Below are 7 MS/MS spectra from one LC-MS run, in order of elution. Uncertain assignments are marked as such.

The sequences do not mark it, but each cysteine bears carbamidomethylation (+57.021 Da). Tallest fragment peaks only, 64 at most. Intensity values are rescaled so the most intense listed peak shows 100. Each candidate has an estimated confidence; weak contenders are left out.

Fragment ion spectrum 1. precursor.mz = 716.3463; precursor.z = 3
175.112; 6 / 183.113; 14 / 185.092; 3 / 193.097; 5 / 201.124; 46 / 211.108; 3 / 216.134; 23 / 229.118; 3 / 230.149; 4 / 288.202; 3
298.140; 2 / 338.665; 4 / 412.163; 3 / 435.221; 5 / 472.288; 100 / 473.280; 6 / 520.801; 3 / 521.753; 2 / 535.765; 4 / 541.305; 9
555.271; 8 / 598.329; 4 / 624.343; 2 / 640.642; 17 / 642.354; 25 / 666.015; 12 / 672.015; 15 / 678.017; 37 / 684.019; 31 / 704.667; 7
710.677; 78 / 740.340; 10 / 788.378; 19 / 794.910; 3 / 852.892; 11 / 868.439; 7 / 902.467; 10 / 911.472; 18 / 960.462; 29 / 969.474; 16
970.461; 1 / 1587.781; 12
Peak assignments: 288.202 y2+ +LR, 472.288 y4+ +PS, 740.340 y6+ +TS(ph), 969.474 y8+ +TK, 535.765 y9++ +T, 229.118 b2+ +EV, 788.378 b7+, 541.305 y5-H3PO4+, 642.354 y6-H3PO4+, 211.108 b2-H2O+, 298.140 b3-H2O+, 555.271 b5-H2O+, 201.124 a2+, 185.092 internal PS, 216.134 internal SK, 230.149 internal TK
Best hit: EVSKESQSTTTTKTS(ph)PSLR
Estimated confidence: 0.98
Modified residues: phosphorylation on S15 | Order not fixed by the main ion series: E1-V2, S3-Q7, S8-T10, T12-K13, T14-S15, P16-S17, L18-R19

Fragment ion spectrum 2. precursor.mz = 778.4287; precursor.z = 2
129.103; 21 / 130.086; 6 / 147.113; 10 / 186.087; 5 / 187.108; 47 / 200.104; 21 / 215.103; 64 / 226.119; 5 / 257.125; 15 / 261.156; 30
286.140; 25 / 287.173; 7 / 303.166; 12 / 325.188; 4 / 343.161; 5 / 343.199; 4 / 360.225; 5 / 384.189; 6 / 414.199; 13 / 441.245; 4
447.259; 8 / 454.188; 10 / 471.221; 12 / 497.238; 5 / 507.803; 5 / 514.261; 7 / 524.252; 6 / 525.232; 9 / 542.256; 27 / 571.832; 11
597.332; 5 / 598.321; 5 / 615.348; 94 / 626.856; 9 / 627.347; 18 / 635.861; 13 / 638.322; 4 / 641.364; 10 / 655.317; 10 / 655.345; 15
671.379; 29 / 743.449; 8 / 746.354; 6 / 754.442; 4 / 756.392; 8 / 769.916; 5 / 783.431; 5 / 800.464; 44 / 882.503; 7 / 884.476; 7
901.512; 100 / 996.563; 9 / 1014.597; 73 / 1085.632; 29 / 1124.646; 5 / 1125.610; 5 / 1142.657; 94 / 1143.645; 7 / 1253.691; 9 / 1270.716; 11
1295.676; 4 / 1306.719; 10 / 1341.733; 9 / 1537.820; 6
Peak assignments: 147.113 y1+ +K, 261.156 y2+ +N, 360.225 y3+ +V, 447.259 y4+ +S, 615.348 y6+ +PA, 743.449 y7+ +K, 800.464 y8+ +G, 901.512 y9+ +T, 1014.597 y10+ +I, 507.803 y10++, 1085.632 y11+ +A, 1142.657 y12+ +G, 571.832 y12++, 1270.716 y13+ +Q, 635.861 y13++, 671.379 y14++ +A, 215.103 b2+ +DV, 286.140 b3+ +A, 414.199 b4+ +Q, 471.221 b5+ +G, 542.256 b6+ +A, 655.345 b7+ +I, 756.392 b8+ +T, 129.103 y1-H2O+, 130.086 y1-NH3+, 343.199 y3-NH3+, 597.332 y6-H2O+, 598.321 y6-NH3+, 783.431 y8-NH3+, 1124.646 y12-H2O+, 1253.691 y13-NH3+, 626.856 y13-H2O++, 627.347 y13-NH3++, 524.252 b6-H2O+, 525.232 b6-NH3+, 638.322 b7-NH3+, 187.108 a2+, 514.261 a6+, 769.916 precursor-NH3++, 186.087 internal QG, 200.104 internal AQ, 257.125 internal AQG, 287.173 internal TGK
Best hit: DVAQGAITGKPASVNK
Estimated confidence: 0.99
Modified residues: none | Cleavage: one end was not made by the enzyme | Order not fixed by the main ion series: D1-V2, P11-A12

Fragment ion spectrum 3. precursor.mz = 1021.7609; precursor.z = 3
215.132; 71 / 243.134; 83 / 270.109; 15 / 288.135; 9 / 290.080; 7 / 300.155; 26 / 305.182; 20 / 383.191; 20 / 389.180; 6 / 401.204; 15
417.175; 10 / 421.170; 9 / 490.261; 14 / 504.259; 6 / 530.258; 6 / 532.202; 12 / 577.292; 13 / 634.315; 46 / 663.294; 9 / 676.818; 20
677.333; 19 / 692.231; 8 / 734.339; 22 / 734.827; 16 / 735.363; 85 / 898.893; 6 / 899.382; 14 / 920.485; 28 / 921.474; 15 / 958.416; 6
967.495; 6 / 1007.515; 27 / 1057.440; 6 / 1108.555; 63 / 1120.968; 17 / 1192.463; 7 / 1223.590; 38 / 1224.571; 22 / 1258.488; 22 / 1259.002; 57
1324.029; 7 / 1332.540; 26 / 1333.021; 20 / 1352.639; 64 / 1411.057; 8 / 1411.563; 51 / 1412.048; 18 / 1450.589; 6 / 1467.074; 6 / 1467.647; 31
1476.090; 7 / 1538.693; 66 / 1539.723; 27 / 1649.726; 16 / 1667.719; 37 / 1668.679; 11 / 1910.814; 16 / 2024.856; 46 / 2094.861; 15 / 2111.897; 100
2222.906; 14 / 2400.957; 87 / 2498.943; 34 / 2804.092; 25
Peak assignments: 305.182 y3+ +GTK, 490.261 y5+ +GQ, 577.292 y6+ +S, 634.315 y7+ +G, 735.363 y8+ +T, 920.485 y10+ +GK, 1007.515 y11+ +S, 504.259 y11++, 1108.555 y12+ +T, 1223.590 y13+ +D, 1352.639 y14+ +E, 676.818 y14++, 1467.647 y15+ +N(deam), 734.339 y15++, 1538.693 y16+ +A, 1667.719 y17+ +E, 898.893 y18++ +E, 1910.814 y19+ +N, 2024.856 y20+ +N, 2111.897 y21+ +S, 1120.968 y22++ +E, 2400.957 y23+ +C, 1258.488 y24++ +D, 1411.057 y27++ +GTF, 243.134 b2+ +IE, 300.155 b3+ +G, 401.204 b4+ +T, 663.294 b6+ +FD, 1649.726 y17-H2O+, 2094.861 y21-NH3+, 2222.906 y22-H2O+, 1192.463 y23-NH3++, 2498.943 y24-NH3+, 2804.092 y27-NH3+, 1467.074 y28-NH3++, 383.191 b4-H2O+, 530.258 b5-H2O+, 1450.589 b28-NH3++, 290.080 internal CE, 421.170 internal GTFD
Best hit: IEGTFDCESNNEEAN(deam)EDTSGKTGSGQGTK
Estimated confidence: 0.99
Modified residues: deamidation on N15 | Order not fixed by the main ion series: I1-E2, G20-K21, G25-Q26, G27-K29

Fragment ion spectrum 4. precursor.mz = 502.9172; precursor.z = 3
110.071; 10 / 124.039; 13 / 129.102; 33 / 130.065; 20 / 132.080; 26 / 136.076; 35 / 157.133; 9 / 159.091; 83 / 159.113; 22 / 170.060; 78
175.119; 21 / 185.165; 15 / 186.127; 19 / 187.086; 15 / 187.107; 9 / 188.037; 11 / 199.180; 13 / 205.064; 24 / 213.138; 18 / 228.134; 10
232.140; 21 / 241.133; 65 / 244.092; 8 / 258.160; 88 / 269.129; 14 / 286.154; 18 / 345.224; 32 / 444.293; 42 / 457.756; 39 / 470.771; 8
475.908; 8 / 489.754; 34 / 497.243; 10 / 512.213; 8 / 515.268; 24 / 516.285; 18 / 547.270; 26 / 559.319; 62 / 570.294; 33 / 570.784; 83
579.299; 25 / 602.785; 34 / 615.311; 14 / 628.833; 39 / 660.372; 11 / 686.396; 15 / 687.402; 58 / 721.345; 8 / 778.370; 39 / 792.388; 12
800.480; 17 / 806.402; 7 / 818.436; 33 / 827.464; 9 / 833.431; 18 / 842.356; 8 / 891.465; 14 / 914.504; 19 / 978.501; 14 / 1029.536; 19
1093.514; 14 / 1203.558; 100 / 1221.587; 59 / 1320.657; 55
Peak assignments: 827.464 b10+, 914.504 b11+ +S, 129.102 y1-H2O+, 185.165 a2+
Best hit: VLGVSLGGSGSSGEGDK with an M+1 precursor
Estimated confidence: 0.35
Not ruled out: something unlisted (0.65)

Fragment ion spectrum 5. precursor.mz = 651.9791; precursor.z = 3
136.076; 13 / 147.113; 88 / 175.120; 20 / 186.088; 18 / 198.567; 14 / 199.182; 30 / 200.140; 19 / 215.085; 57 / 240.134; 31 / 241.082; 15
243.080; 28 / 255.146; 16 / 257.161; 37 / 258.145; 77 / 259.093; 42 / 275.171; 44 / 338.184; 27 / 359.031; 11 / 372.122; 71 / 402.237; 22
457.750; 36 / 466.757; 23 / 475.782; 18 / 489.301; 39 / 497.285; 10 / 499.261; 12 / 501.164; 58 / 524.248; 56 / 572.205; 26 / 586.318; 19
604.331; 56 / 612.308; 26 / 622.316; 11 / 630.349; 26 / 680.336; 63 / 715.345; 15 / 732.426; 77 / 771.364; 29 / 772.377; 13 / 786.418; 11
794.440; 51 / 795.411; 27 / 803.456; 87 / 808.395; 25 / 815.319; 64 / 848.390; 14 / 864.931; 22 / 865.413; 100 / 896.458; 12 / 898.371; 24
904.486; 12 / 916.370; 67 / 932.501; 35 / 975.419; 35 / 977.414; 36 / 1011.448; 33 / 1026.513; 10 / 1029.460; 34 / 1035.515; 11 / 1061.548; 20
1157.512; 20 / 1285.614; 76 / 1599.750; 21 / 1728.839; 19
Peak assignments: 175.120 y1+ +R, 338.184 y2+ +Y, 524.248 y4+ +GE, 680.336 y6+ +GV, 808.395 y7+ +Q, 865.413 y8+ +G, 1035.515 y10+ +GL, 771.364 b7+, 975.419 b9+ +M(ox)G, 715.345 b14++, 848.390 y8-NH3+, 136.076 imm. Y
Best hit: REELGEGM(ox)GLGQGVGEYR with an M+1 precursor
Estimated confidence: 0.99
Modified residues: oxidation on M8 | Order not fixed by the main ion series: R1-G7, G13-V14, G15-E16

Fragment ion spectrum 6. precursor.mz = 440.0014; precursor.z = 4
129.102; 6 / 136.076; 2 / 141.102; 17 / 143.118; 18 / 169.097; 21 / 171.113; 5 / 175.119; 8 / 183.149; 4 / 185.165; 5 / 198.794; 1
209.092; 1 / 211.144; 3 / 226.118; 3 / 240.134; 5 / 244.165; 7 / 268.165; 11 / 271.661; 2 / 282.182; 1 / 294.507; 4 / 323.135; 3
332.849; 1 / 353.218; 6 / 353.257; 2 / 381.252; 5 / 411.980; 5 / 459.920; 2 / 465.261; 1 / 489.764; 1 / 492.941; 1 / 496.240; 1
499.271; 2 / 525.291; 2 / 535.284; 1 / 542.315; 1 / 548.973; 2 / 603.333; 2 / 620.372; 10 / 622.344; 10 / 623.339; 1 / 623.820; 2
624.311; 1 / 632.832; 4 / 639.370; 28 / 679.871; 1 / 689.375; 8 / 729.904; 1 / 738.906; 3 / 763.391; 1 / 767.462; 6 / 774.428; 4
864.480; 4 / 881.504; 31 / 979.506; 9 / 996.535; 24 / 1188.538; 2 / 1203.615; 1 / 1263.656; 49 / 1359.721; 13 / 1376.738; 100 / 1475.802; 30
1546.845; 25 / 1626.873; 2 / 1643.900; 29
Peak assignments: 175.119 y1+ +R, 542.315 y4+ +PNR, 271.661 y4++, 639.370 y5+ +P, 767.462 y6+ +K, 881.504 y7+ +N, 294.507 y7+++, 996.535 y8+ +D, 332.849 y8+++, 1263.656 y11+ +N(-nh3)GL, 1376.738 y12+ +I, 1475.802 y13+ +V, 1546.845 y14+ +A, 1643.900 y15+ +P, 211.144 b2+ +IP, 282.182 b3+ +A, 381.252 b4+ +V, 525.291 y4-NH3+, 622.344 y5-NH3+, 864.480 y7-NH3+, 979.506 y8-NH3+, 489.764 y8-H2O++, 623.820 y11-NH3++, 1359.721 y12-NH3+, 679.871 y12-H2O++, 1626.873 y15-NH3+, 183.149 a2+, 353.257 a4+, 141.102 internal PA-CO, 143.118 internal AV-CO, 169.097 internal PA, 171.113 internal AV, 268.165 internal PAV, 535.284 internal PAVIN(-nh3)G
Best hit: IPAVIN(-nh3)GLDNKPPNRR
Estimated confidence: 0.70
Not ruled out: something unlisted (0.30)

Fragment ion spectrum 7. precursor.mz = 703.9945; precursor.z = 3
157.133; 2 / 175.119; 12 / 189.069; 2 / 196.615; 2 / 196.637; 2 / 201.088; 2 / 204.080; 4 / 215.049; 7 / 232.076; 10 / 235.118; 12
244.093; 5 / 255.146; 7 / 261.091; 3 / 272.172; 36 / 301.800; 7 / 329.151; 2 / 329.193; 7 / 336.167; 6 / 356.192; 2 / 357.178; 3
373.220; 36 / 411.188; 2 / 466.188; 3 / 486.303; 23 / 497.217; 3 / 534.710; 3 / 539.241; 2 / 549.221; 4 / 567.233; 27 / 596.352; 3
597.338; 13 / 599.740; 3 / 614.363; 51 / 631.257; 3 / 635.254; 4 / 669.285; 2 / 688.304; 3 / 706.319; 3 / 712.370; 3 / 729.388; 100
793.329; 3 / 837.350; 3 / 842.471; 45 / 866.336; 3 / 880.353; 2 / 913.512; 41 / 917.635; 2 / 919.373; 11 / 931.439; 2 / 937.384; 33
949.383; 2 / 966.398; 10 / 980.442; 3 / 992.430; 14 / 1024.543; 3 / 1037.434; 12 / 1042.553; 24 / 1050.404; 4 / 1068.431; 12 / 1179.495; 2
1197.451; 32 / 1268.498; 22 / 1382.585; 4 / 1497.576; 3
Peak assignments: 175.119 y1+ +R, 272.172 y2+ +P, 373.220 y3+ +T, 486.303 y4+ +I, 614.363 y5+ +Q, 729.388 y6+ +D, 842.471 y7+ +L, 913.512 y8+ +A, 1042.553 y9+ +E, 232.076 b2+ +AC, 466.188 b4+ +PH, 567.233 b5+ +T, 793.329 b7+ +PE, 880.353 b8+ +S, 937.384 b9+ +G, 1068.431 b10+ +M, 534.710 b10++, 1268.498 b12+ +EA, 255.146 y2-NH3+, 356.192 y3-NH3+, 596.352 y5-H2O+, 597.338 y5-NH3+, 712.370 y6-NH3+, 1024.543 y9-H2O+, 931.439 y17-NH3++, 549.221 b5-H2O+, 919.373 b9-H2O+, 1050.404 b10-H2O+, 204.080 a2+, 539.241 a5+, 189.069 internal GM, 201.088 internal EA, 235.118 internal PH, 244.093 internal DQ, 261.091 internal ME, 336.167 internal PHT, 357.178 internal LDQ
Best hit: ACPHTPESGMEALDQITPR
Estimated confidence: 0.99
Modified residues: only the fixed ones | Cleavage: one end was not made by the enzyme | Order not fixed by the main ion series: A1-C2, P3-H4, P6-E7

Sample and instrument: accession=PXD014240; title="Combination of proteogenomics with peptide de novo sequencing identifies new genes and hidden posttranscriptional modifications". In terms of species, the sample is from Sordaria macrospora. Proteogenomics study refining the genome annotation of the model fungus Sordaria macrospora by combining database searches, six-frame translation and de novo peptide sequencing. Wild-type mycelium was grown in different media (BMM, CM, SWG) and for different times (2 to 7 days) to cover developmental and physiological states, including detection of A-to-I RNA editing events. Recorded for this sample: strain: R19027 (wild type); genotype: wild type; genome: PRJNA391581; material: mycelium; time: 7 days; medium: BMM liquid medium; method: trypsin digestion, pH 8. The proteins were cleaved with trypsin.